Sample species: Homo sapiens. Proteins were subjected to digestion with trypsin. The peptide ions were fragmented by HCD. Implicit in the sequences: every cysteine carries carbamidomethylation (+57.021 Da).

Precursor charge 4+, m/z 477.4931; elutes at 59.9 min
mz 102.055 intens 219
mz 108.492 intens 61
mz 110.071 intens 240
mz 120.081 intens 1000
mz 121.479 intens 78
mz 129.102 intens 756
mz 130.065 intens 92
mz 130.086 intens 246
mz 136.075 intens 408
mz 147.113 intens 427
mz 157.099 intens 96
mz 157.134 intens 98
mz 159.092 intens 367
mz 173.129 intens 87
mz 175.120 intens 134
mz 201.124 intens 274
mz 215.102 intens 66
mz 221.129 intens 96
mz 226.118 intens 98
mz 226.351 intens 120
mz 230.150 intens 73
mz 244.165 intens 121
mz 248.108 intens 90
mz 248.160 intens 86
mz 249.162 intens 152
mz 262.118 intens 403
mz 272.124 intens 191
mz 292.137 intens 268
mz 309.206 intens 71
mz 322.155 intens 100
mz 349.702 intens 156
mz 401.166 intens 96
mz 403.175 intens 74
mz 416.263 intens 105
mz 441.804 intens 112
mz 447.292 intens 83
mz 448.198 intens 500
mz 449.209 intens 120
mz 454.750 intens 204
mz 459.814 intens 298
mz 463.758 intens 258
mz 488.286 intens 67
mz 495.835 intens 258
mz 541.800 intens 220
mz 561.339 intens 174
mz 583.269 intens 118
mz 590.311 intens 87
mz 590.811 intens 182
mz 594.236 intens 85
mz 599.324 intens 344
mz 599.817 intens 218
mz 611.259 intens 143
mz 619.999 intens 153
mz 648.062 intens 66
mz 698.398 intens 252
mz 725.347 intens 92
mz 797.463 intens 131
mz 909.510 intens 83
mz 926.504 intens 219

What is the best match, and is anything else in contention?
{"FNWYVDGVEVHNAKTK": "99%"}

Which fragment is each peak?
| m/z | ion |
|---|---|
| 147.113 | y1+ |
| 248.160 | y2+ |
| 447.292 | y4+ |
| 561.339 | y5+ |
| 698.398 | y6+ |
| 349.702 | y6++ |
| 797.463 | y7+ |
| 926.504 | y8+ |
| 463.758 | y8++ |
| 541.800 | y10++ |
| 262.118 | b2+ |
| 448.198 | b3+ |
| 611.259 | b4+ |
| 129.102 | y1-H2O+ |
| 130.086 | y1-NH3+ |
| 230.150 | y2-H2O+ |
| 454.750 | y8-H2O++ |
| 590.311 | y11-H2O++ |
| 594.236 | b4-NH3+ |
| 583.269 | a4+ |
| 157.099 | internal GV |
| 215.102 | internal VD |
| 272.124 | internal VDG |
| 401.166 | internal DGVE |
| 102.055 | E immonium |
| 110.071 | H immonium |
| 120.081 | F immonium |
| 136.075 | Y immonium |
| 159.092 | W immonium |

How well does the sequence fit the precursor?
Calculated m/z: 477.4916; error: +3.1 ppm.

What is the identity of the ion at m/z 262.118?
m/z 262.118: b2+, the first 2 residues (FN), charge 1+.

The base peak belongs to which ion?
The peak at m/z 120.081 is the ion F immonium, which here means the immonium ion of phenylalanine.